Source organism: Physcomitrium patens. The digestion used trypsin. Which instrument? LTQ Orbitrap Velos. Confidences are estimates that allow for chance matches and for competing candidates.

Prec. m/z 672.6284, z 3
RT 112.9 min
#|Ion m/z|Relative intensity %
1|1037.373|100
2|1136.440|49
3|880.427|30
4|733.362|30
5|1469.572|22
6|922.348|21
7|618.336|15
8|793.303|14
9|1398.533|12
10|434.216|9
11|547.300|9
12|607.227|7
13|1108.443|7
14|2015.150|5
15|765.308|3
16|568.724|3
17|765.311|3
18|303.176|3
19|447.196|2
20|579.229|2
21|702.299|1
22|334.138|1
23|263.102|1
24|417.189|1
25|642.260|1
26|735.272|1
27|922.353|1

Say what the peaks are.
303.18 -> y3 +GAR, 434.22 -> y4 +M, 547.30 -> y5 +I, 618.34 -> y6 +A, 733.36 -> y7 +D, 880.43 -> y8 +F, 447.20 -> b4, 607.23 -> b5 +C[Carbamidomethyl], 793.30 -> b6 +W, 922.35 -> b7 +E, 1037.37 -> b8 +D, 1136.44 -> b9 +V, 568.72 -> b9 2+, 642.26 -> b10 2+ +F, 1398.53 -> b11 +D, 1469.57 -> b12 +A, 417.19 -> y4-NH3, 579.23 -> a5, 765.31 -> a6, 1108.44 -> a9, 263.10 -> internal FD, 334.14 -> internal FDA

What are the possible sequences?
{"[Gln->pyro-Glu]-QPTHC[Carbamidomethyl]WEDVFDAIMGAR": 0.99}

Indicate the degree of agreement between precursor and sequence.
Compared with the calculated m/z (672.6295), the error amounts to -1.6 ppm.

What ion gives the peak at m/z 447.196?
m/z 447.196 is labelled b4, which refers to the first 4 residues (QPTH), charge 1+.